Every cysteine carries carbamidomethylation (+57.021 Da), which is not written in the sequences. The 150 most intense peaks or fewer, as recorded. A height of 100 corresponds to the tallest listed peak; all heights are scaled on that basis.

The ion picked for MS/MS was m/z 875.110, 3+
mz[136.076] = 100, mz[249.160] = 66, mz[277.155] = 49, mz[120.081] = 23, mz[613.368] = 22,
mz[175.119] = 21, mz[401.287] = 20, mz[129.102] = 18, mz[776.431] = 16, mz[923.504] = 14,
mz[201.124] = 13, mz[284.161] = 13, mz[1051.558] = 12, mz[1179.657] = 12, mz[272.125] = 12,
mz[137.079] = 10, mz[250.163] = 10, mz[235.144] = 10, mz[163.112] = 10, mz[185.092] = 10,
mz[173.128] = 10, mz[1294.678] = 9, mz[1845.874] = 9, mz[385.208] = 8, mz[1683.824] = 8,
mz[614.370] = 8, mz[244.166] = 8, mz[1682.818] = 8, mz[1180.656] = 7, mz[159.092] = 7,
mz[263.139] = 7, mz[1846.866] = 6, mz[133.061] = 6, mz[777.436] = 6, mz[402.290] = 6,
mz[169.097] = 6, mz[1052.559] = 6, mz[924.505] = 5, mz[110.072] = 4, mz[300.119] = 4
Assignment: IYVTTSLYSDWDKQFYPDLIR, 0.99
Calculated mass: 2622.3006 Da; Bond coverage: 11 of 20; Species: Equus caballus; Observed mass: 2622.308 Da
Identified fragments: F immonium (120.081); Y immonium (136.076); Y immonium 13C (137.079); W immonium (159.092); internal VT-CO (173.128); y1 (175.119); internal VT (201.124); internal YV-CO (235.144); a2 (249.160); a2 13C (250.163); internal YV (263.139); b2 (277.155); y3 (401.287); y3 13C (402.290); y5 (613.368); y5 13C (614.370); y6 (776.431); y6 13C (777.436); y7 (923.504); y7 13C (924.505); y8 (1051.558); y8 13C (1052.559); y9 (1179.657); y9 13C (1180.656); y10 (1294.678); y13 (1682.818); y13 13C (1683.824); y14 (1845.874); y14 13C (1846.866)

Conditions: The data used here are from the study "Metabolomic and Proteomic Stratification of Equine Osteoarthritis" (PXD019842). Source species: Equus caballus. Sample details: material: synovial fluid; extract: native (no depletion). The peptides come from proteins digested with trypsin. Acquisition was done on Q Exactive.